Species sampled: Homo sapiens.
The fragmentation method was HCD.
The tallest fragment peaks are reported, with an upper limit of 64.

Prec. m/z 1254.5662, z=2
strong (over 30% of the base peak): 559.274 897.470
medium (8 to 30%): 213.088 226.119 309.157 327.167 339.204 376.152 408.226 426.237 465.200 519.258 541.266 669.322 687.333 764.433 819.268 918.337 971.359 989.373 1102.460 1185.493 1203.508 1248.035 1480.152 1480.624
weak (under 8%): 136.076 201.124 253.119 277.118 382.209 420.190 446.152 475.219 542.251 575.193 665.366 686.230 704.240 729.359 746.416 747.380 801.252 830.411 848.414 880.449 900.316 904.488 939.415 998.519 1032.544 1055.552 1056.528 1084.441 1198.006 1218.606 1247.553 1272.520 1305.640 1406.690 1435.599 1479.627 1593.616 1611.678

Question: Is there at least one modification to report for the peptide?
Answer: No reportable modification.

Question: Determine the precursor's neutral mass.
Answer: 2507.118 Da, i.e. (m/z − 1.00728) × 2.

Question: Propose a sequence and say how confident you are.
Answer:
#1 DSDGAEEDVALTSYGTPIQPQTVD	confident, 99%

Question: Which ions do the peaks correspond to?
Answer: 136.076 is imm. Y; 201.124 is int TV; 226.119 is int QP; 309.157 is int PQT-H2O; 327.167 is int PQT; 339.204 is int PIQ; 426.237 is int PQTV; 446.152 is b5; 541.266 is y5-H2O; 542.251 is y5-NH3; 559.274 is y5; 575.193 is b6; 665.366 is int PIQPQT; 669.322 is y6-H2O; 686.230 is b7-H2O; 687.333 is y6; 704.240 is b7; 801.252 is b8-H2O; 819.268 is b8; 880.449 is y8-NH3; 897.470 is y8; 918.337 is b9; 971.359 is b10-H2O; 989.373 is b10; 998.519 is y9; 1055.552 is y10; 1084.441 is b11-H2O; 1102.460 is b11; 1185.493 is b12-H2O; 1203.508 is b12; 1218.606 is y11; 1272.520 is b13-H2O; 1305.640 is y12; 1406.690 is y13; 1435.599 is b14-H2O; 1611.678 is b16